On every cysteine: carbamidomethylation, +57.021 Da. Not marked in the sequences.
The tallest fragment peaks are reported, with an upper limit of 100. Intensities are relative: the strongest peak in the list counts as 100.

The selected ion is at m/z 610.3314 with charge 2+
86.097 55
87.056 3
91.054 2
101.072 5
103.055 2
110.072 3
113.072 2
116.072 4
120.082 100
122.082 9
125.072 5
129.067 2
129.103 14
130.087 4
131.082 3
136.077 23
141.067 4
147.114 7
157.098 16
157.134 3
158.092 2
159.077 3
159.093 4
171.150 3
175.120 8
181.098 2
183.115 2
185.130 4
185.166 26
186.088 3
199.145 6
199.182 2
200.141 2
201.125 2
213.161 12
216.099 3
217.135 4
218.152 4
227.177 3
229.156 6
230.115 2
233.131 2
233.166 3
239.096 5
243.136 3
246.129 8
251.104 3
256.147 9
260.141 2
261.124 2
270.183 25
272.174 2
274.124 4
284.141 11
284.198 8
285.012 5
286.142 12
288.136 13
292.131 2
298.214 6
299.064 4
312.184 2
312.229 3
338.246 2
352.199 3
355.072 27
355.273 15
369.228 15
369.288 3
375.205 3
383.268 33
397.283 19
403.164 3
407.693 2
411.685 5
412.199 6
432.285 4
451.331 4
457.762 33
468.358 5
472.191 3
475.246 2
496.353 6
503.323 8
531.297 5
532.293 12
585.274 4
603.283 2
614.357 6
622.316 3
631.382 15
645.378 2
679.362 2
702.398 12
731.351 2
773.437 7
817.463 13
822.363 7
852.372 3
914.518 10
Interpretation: GTFPWQATLAK [secure, 99%]
PTMs: none; Elemental formula: C58H86N14O15; Calculated mass: 1218.6397 Da; Share of listed intensity explained: 39%; Cleavages seen: 8 of 10; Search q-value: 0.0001; Protein match: Putative trypsin-like serine protease (A0A4D5RKP9); Location: 367-377; Residues the ladder does not order: G1-T2, T8-L9
Labelled peaks:
86.097: imm(L/I)
101.072: imm(Q)
120.082: imm(F)
129.103: y1-H2O
130.087: y1-NH3
131.082: a2
141.067: b2-H2O
147.114: y1
159.077: b2
159.093: imm(W)
200.141: y2-H2O
201.125: y2-NH3
218.152: y2
288.136: b3-H2O
412.199: PWQ internal
432.285: y4
457.762: y8^2+
503.323: y5
531.297: y9^2+
614.357: y6-NH3
631.382: y6
817.463: y7
914.518: y8
Likely interfering peptide: CLESIQTNLAGLYPPR [z=3] - y1 175.120, y2 272.174, b2 274.124, y3 369.228, b3 403.164, y4 532.293, b5 603.283, y5 645.378, y6 702.398, y7 773.437

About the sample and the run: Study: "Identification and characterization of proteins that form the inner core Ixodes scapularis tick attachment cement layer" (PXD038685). Species in the dataset: Ixodes scapularis and Oryctolagus cuniculus. Sample conditions: extract: urea protein extract, trypsin digest. Proteolytic enzyme: trypsin. Instrument used: Q Exactive HF.